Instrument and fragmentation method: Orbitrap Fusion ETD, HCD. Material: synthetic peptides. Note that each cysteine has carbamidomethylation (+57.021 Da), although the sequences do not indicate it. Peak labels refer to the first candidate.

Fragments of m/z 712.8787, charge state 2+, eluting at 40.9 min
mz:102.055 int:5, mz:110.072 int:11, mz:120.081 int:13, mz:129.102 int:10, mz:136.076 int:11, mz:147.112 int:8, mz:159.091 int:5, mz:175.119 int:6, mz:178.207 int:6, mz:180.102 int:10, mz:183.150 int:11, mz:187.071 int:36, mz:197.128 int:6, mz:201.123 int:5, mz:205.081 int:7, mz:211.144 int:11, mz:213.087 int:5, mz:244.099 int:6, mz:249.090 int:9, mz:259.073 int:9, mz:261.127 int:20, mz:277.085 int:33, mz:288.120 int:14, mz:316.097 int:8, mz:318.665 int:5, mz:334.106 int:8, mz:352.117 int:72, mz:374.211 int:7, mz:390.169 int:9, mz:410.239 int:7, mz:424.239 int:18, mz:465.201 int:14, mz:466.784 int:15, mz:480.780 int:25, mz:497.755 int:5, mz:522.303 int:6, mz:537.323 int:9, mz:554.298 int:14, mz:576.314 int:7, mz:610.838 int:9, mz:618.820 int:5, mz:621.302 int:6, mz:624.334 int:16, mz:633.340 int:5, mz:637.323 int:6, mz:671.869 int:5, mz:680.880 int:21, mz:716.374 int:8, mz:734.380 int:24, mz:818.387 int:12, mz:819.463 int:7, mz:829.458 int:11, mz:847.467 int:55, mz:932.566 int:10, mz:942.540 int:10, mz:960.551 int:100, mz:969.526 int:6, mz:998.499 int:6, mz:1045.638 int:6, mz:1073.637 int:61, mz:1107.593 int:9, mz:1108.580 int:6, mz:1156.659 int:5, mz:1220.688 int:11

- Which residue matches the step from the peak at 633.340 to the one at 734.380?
  The gap comes to 101.040. The residue that fits is threonine (T), residue mass 101.048.

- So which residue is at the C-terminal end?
  G = glycine.

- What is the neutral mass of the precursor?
  The calculation (m/z − 1.00728) × 2 returns 1423.743 Da.

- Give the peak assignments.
  b(9) 960.551
y(3) 352.117
b(10) 1073.637
b(8) 847.467
y(2)-H2O 187.071
int M(ox)E 277.085
b(9) 2+ 480.780
b(7) 734.380
precursor-CH4SO 2+ 680.880
int IM(ox) 261.127
b(8) 2+ 424.239
y(4) 465.201
y(3)-CH4SO 288.120
H immonium 110.072
a(2) 183.150
b(2) 211.144
b(8)-H2O 829.458
a(9) 932.566
b(9)-H2O 942.540
int M(ox)E-H2O 259.073
b(10) 2+ 537.323
int IM(ox)E 390.169
int M(ox)E-CO 249.090
b(11) 2+ 610.838
y(3)-H2O 334.106
b(7)-H2O 716.374
int LIM(ox) 374.211
y(2) 205.081
b(5) 576.314
a(8) 819.463
a(10) 1045.638
int PLDHGT 621.302
E immonium 102.055
b(6) 633.340
b(11)-CH4SO 1156.659

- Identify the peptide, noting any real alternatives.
  IPLDHGTLLIM(ox)EG
Reliability: very high
Other candidates: nothing close

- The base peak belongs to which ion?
  That peak, m/z 960.551, is b(9): the first 9 residues (IPLDHGTLL), charge 1+.

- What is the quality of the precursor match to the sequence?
  The error is +3.3 ppm relative to the theoretical m/z of 712.8763.

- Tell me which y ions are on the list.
  y2, y3 and y4.